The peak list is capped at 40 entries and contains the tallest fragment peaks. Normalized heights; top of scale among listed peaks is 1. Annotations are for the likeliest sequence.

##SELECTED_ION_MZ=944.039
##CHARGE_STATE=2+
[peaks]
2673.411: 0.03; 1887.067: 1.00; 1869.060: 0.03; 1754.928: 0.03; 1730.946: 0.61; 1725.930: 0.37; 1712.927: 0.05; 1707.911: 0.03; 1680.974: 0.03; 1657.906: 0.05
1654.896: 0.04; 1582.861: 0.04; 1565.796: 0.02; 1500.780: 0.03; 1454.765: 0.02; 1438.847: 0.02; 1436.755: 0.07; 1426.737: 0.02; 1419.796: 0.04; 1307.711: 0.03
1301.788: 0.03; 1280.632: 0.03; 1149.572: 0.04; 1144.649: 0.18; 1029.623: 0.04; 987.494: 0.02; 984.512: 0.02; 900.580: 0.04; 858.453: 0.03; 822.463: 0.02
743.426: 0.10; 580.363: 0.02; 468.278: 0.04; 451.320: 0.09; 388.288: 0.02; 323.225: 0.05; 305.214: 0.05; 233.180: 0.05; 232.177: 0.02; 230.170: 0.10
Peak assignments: y1 +K[TMTpro] = 451.320, y2 +E = 580.363, y3 +Y = 743.426, y4 +D = 858.453, y5 +E = 987.494, y6 +K[TMTpro] = 1419.796, b1 +[TMTpro]-Y = 468.278, b2 +K[TMTpro] = 900.580, b3 +E = 1029.623, b4 +D = 1144.649, b5 +Y = 1307.711, b6 +E = 1436.755, precursor = 1887.067, tag ion = 305.214
Candidate peptides:
1. [TMTpro]-YK[TMTpro]EDYEK[TMTpro] 99%
PTMs: a TMTpro tag on the N-terminus, a TMTpro tag on K2 and a TMTpro tag on K7
Molecular formula: C68[13C]21H138N12[15N]6O25
Share of listed intensity explained: 49%
Protein match: Nebulin (LOC103053441, A0A9F5IDN9)
Position in protein: 350-356
Protein's organism: Python bivittatus
Neutral mass: 1886.063 Da

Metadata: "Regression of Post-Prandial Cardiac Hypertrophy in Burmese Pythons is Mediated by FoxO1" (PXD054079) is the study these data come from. The sample originates from Python bivittatus. The sample: material: heart ventricle tissue; mixed: pooled feeding timepoints (TMT multiplex). The digestion used trypsin. Analysis was carried out on Q Exactive HF-X. Fragments with a clear isotope pattern were recalculated as singly charged ions.